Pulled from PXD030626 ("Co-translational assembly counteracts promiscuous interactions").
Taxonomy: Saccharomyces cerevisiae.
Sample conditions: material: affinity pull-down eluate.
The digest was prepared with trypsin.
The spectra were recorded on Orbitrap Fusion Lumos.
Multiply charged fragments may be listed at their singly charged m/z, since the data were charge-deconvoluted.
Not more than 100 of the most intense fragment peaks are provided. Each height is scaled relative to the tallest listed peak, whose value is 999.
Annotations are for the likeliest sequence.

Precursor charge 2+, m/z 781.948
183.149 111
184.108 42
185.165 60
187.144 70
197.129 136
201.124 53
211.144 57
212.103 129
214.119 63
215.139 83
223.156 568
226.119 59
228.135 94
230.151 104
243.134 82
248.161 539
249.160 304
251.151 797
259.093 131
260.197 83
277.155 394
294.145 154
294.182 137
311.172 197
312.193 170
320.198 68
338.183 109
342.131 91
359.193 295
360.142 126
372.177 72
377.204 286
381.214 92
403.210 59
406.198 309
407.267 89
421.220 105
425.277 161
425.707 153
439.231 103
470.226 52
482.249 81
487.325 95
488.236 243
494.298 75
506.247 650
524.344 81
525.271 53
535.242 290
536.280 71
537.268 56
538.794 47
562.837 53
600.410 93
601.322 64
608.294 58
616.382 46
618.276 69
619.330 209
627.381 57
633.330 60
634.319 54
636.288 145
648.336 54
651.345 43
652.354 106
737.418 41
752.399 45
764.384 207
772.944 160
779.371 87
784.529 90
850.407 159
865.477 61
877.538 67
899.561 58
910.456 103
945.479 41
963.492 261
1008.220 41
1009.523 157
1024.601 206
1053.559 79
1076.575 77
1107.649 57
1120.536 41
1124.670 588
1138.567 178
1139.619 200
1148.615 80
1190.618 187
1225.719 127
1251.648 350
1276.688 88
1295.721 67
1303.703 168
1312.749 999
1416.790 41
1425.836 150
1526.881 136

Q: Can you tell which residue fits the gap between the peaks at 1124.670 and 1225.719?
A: Gap 101.049: threonine (T), residue mass 101.048.

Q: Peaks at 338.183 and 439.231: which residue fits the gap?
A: The gap equals 101.048 and corresponds to threonine (T), which has a residue mass of 101.048.

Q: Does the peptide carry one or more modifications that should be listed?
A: No.

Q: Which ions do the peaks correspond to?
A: [(223.156, "a2"), (251.151, "b2"), (260.197, "y2"), (338.183, "b3"), (421.220, "b4-H2O"), (425.707, "b8(2+)"), (439.231, "b4"), (482.249, "b9(2+)"), (487.325, "y4"), (525.271, "int. PQDAL"), (536.280, "b5"), (538.794, "b10(2+)"), (562.837, "y10(2+)"), (600.410, "y5"), (652.354, "b12(2+)"), (772.944, "precursor-H2O(2+)"), (779.371, "b7"), (784.529, "y7"), (850.407, "b8"), (899.561, "y8"), (945.479, "b9-H2O"), (963.492, "b9"), (1076.575, "b10"), (1107.649, "y10-NH3"), (1124.670, "y10"), (1190.618, "b11"), (1225.719, "y11"), (1295.721, "y12-NH3"), (1303.703, "b12"), (1312.749, "y12"), (1416.790, "b13"), (1425.836, "y13")]

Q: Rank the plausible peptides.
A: {"HLSTPQDALLNLIK": "almost certain, 99%"}